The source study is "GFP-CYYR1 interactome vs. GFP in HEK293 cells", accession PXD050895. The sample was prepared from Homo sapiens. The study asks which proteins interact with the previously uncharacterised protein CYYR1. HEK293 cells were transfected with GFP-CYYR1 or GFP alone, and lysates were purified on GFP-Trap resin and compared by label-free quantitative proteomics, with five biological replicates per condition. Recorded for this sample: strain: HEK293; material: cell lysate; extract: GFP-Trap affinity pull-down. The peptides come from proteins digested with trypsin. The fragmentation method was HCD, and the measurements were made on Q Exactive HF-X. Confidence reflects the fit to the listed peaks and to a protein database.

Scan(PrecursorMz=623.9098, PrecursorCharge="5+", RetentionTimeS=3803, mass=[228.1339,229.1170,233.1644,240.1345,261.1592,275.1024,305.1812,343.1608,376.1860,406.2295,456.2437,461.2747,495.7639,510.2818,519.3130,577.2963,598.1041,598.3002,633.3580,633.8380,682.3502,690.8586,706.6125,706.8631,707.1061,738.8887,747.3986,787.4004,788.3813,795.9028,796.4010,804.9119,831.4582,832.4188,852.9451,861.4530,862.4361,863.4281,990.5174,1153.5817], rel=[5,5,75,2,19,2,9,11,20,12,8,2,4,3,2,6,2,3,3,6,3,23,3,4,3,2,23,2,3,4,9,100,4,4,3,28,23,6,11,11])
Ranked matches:
  [Acetyl]-SYAEKPDEITKDEWMEKLNNLHVQR (0.60)
Neutral mass: 3114.513 Da
Interpreted peaks:
275.1024,b2-H2O
598.1041,y24 5+
598.3002,y24 5+ isotope
832.4188,y20 3+
Likely interfering peptide: FLDINLYKDNNITTGK [z=3] - b2 261.1592, y3 305.1812, b3 376.1860, y4 406.2295, y5 519.3130, y6 633.3580, y7 747.3986, y9 990.5174, y10 1153.5817